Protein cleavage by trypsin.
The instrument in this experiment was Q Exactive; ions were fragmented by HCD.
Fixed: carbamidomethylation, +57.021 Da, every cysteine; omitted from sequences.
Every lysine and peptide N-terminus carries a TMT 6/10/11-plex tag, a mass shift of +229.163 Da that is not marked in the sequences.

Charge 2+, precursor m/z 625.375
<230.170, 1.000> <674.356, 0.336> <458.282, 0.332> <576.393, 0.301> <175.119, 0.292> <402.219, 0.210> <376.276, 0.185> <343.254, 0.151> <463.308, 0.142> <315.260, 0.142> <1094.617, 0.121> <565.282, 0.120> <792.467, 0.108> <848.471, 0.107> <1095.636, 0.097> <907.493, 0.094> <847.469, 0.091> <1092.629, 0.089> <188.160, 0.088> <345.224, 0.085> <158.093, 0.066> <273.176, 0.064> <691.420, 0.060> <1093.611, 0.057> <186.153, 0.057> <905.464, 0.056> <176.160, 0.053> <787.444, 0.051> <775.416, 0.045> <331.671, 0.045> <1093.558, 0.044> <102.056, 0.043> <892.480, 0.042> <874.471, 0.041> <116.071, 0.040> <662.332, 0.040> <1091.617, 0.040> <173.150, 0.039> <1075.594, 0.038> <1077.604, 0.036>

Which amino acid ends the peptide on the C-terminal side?
The residue is lysine (K).

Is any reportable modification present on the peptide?
Negative.

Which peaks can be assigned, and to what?
y1 +K (376.276), y2 +S (463.308), y3 +L (576.393), y4 +D (691.420), y5 +T (792.467), y6 +D (907.493), b1 +I (343.254), b2 +D (458.282), b4 +TD (674.356), b5 +L (787.444), b6 +S (874.471), a1 (315.260), whole tag (230.170)

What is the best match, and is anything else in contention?
1. IDTDLSK: 99%